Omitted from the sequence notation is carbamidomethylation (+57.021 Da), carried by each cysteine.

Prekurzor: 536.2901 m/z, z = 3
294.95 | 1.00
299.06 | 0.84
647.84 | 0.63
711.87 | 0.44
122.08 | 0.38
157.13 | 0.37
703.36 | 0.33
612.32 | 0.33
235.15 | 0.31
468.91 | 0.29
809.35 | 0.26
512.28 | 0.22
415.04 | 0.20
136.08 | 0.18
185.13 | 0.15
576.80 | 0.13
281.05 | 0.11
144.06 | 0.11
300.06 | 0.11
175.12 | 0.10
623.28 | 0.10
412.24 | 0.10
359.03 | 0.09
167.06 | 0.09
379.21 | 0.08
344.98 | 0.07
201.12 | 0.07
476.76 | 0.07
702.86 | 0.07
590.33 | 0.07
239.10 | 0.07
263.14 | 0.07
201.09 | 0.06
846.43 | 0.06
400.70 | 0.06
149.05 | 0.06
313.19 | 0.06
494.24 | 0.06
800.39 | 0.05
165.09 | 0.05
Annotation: y1 = 175.12; y7++ = 412.24; y8++ = 476.76; y9++ = 512.28; y10++ = 576.80; y11++ = 612.32; y12++ = 647.84; y13++ = 711.87; b2 = 185.13; b3 = 313.19; y13-H2O++ = 702.86; y13-NH3++ = 703.36; a2 = 157.13; VAAH internal = 379.21
Putative IDs:
* ALQAAEAEVAAHNRR | 0.99
Chemical formula: C66H111N25O22; Calculated mass: 1605.8336 Da; Intensity explained: 39%; Bond coverage: 8 of 14; Order taken from the database: A1-L2, V9-R14

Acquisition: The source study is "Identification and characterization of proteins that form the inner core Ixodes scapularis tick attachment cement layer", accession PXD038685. Species listed for the study: Ixodes scapularis and Oryctolagus cuniculus. The study identifies proteins forming the inner core layer of Ixodes scapularis attachment cement, aiming to find targets whose disruption would prevent tick feeding. Cement was isolated by laser-capture microdissection from cryosections of rabbit skin biopsies at sites where adult female ticks had been attached for 6 h or 24 h, and proteins were identified by LC-MS/MS, with unfed tick mouthparts used for comparison. Sample details: extract: urea protein extract, trypsin digest. The protease used was trypsin. Acquisition instrument: Q Exactive HF.